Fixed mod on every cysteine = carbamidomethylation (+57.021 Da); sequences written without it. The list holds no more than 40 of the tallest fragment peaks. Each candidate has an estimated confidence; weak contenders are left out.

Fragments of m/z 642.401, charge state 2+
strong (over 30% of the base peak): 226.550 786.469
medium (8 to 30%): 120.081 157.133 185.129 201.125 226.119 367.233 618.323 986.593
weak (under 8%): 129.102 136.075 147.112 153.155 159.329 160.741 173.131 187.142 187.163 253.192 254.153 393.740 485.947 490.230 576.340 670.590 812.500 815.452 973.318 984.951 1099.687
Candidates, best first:
1. AILSLPLGSTALK (fairly confident, 90%)
Modified residues: none
Molecular formula: C59H106N14O17
Monoisotopic mass: 1282.7860 Da
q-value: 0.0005
Residues the ladder does not order: A1-I2, S4-L5, P6-L7, G8-L12
Fragment matches:
* 129.102 = y1-H2O
* 147.112 = y1
* 157.133 = a2
* 185.129 = b2
* 367.233 = b4-H2O
* 393.740 = y8++
* 576.340 = y6
* 786.469 = y8
* 986.593 = y10
* 1099.687 = y11

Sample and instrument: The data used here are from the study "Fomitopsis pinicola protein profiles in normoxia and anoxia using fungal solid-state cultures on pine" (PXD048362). The sample was prepared from Fomitopsis pinicola. The proteins had been digested by trypsin. Analysis was carried out on Orbitrap Exploris 480.